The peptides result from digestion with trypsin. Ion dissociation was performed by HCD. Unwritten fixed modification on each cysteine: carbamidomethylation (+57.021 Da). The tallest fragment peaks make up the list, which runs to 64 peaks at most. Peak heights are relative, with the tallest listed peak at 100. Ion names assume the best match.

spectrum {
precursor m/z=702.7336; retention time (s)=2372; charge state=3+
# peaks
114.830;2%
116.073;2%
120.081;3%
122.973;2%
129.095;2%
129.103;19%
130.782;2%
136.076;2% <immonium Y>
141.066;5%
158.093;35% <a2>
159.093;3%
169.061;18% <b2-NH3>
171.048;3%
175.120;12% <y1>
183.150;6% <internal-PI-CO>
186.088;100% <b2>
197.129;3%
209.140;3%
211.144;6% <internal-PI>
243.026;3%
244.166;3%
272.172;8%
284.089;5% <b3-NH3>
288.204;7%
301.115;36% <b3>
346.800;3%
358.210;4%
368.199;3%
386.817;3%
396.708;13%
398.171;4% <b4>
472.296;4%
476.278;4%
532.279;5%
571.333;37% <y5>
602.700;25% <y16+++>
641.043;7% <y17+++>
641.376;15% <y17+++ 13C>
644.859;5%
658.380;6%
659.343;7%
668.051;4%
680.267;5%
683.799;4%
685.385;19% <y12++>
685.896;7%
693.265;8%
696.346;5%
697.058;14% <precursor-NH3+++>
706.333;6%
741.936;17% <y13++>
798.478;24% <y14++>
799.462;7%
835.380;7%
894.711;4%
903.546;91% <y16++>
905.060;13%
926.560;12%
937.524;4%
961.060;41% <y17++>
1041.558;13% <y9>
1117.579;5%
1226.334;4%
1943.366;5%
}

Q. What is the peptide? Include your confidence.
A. NADPILISLKHGYIPGKNR
Estimated probability: 99%
Other possibilities: none